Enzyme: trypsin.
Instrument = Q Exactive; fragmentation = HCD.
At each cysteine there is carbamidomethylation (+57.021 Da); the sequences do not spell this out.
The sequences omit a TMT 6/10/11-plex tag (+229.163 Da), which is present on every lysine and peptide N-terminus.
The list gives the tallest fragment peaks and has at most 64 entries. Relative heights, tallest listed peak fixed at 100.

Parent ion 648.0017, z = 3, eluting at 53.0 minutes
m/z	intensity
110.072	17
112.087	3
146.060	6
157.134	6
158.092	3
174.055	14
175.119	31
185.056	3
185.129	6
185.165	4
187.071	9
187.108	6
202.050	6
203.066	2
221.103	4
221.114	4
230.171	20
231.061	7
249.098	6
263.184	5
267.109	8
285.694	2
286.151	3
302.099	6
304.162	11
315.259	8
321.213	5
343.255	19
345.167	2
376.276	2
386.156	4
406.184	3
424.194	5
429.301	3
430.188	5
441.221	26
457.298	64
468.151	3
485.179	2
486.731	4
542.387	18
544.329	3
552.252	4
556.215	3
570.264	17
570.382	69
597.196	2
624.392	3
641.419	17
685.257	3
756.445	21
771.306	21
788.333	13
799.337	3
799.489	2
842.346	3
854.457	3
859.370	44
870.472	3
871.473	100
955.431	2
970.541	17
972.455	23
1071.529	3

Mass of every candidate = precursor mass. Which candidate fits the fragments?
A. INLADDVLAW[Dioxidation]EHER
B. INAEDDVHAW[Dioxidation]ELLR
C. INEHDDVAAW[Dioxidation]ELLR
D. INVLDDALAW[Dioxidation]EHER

The answer is A. Match counts for b and y ions: 18 for A, 3 for B, 3 for C and 13 for D.

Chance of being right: 90%
Fragment assignments: 110.072 is imm(H); 112.087 is imm(R-NH3); 157.134 is LA-CO internal; 158.092 is y1-NH3; 175.119 is y1; 185.129 is LA internal; 187.071 is AD internal; 203.066 is DD-CO internal; 221.114 is y3^2; 230.171 is tag ion; 231.061 is DD internal; 249.098 is EH-H2O internal; 267.109 is EH internal; 286.151 is y2-H2O; 302.099 is ADD internal; 304.162 is y2; 315.259 is a1; 343.255 is b1; 386.156 is y5-NH3^2; 424.194 is y3-NH3; 429.301 is a2; 430.188 is y6^2; 441.221 is y3; 457.298 is b2; 485.179 is W[Dioxidation]EH internal; 486.731 is y7^2; 542.387 is a3; 552.252 is y4-H2O; 556.215 is AW[Dioxidation]EH internal; 570.264 is y4; 570.382 is b3; 624.392 is b4-NH3; 641.419 is b4; 756.445 is b5; 771.306 is y5-NH3; 788.333 is y5; 842.346 is y6-NH3; 859.370 is y6; 871.473 is b6; 955.431 is y7-NH3; 970.541 is b7; 972.455 is y7; 1071.529 is y8